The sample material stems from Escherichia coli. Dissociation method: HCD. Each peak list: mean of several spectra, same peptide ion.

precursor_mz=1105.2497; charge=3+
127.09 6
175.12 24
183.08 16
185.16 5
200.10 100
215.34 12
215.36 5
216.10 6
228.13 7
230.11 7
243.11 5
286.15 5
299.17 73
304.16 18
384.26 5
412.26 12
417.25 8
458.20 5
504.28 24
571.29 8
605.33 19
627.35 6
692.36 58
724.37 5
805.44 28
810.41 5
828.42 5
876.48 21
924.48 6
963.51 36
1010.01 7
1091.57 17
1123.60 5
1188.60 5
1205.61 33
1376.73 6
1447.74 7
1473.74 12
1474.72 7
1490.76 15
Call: AQVINTNSLSLITQNNINK(+42.01)NQSALSTSIER
Certainty: confident, 99%
Not ruled out: none in contention
PTMs: acetylation on K19
Chemical formula: C138H237N43O51
Bonds covered: 16 of 29
Order not fixed by the main ion series: A1-Q2, N5-T6, N7-S8, L9-K19
Assigned peaks:
ion	m/z
b2	200.10
b3	299.17
y6	692.36
y9	963.51
y11	1205.61
y7	805.44
y4	504.28
y1	175.12
y8	876.48
y5	605.33
y2	304.16
y10	1091.57
b2-NH3	183.08
b4	412.26
y3	417.25
QV internal	228.13
TQ internal	230.11
b6	627.35
NT internal	216.10
b9-NH3	924.48
TQNN internal	458.20
y2-H2O	286.15
QN internal	243.11
a4	384.26
b8	828.42
b8-H2O	810.41
b7-NH3	724.37